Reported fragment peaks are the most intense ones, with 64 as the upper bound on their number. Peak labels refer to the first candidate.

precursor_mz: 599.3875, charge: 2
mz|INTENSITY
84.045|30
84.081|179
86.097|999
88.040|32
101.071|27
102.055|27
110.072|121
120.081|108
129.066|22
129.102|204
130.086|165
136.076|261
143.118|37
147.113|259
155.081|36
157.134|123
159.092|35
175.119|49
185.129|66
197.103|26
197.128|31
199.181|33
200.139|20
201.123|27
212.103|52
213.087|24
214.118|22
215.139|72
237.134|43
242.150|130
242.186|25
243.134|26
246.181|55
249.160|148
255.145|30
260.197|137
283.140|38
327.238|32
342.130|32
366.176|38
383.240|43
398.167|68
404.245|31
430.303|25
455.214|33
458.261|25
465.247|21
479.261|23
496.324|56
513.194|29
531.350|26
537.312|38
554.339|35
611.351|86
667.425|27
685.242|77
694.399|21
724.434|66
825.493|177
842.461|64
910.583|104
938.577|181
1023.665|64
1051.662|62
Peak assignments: 84.081 immonium K-17, 86.097 immonium L/I, 129.102 y1-18, 130.086 y1-17, 147.113 y1, 197.103 b2-17, 197.128 internal LT-18, 215.139 internal LT, 242.186 y2-18, 260.197 y2, 404.245 b8-18^2+, 430.303 y4, 531.350 y5, 537.312 b5-17, 554.339 b5, 667.425 b6, 825.493 b8, 910.583 a9, 938.577 b9, 1023.665 a10, 1051.662 b10
Assignment: GRLNLLTGLLK (prob. 99%)
Chemical formula: C54H100N16O14; Calculated mass: 1196.7605 Da; Precursor mass error: -0.0 ppm; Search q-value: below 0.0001; Observed mass: 1196.760 Da

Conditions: Sample: Dicentrarchus labrax. Experimental condition: material: liver; time: 85 days of feeding. Digestion enzyme: trypsin. Recorded on Q Exactive.